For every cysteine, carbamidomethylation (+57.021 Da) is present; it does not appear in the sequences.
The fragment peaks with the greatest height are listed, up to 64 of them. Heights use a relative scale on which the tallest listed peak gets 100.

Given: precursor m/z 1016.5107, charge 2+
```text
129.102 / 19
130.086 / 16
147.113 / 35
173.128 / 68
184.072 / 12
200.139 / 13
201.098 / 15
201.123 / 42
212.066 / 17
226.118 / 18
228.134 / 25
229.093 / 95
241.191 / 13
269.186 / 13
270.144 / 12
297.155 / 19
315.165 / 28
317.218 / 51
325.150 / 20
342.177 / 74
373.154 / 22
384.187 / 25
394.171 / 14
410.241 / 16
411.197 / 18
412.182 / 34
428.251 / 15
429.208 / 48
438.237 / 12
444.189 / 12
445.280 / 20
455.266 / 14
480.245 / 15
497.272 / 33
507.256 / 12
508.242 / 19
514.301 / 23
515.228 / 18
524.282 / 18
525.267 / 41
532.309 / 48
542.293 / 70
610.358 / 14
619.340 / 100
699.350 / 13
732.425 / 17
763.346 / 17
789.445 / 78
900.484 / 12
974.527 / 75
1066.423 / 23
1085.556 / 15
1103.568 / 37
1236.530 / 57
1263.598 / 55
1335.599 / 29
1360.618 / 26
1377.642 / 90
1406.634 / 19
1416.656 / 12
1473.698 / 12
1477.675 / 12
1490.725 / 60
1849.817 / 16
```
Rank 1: SINNLLNCEGQGLSSQGLK, 99%
Mods: only the fixed ones
Molecular formula: C83H142N26O31S
Error: +0.7 ppm
Bond coverage: 15 of 18
Measured neutral mass: 2031.007 Da
Stretches of unproven order: S1-I2, G10-Q11, G17-L18
Peak annotations:
147.113,y1
317.218,y3
445.280,y4
532.309,y5
619.340,y6
732.425,y7
789.445,y8
974.527,y10
1103.568,y11
1263.598,y12
1377.642,y13
1490.725,y14
201.123,b2
315.165,b3
429.208,b4
542.293,b5
129.102,y1-H2O
130.086,y1-NH3
428.251,y4-NH3
514.301,y5-H2O
900.484,y9-NH3
1085.556,y11-H2O
1360.618,y13-NH3
1473.698,y14-NH3
297.155,b3-H2O
411.197,b4-H2O
412.182,b4-NH3
524.282,b5-H2O
525.267,b5-NH3
173.128,a2
200.139,int IN-CO
201.098,int NN-CO
228.134,int IN
229.093,int NN
342.177,int INN

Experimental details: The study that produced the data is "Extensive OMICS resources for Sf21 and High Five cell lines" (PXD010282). The study covers Spodoptera frugiperda and Trichoplusia ni. Sample details: strain: Sf21; material: cells; extract: tryptic peptides, high pH reversed-phase prefractionated; method: MaxQuant Andromeda peak list, HCD FTMS. Proteins were subjected to digestion with trypsin. Peaks come from MaxQuant's processed lists, in which most multiply charged fragments are given as 1+.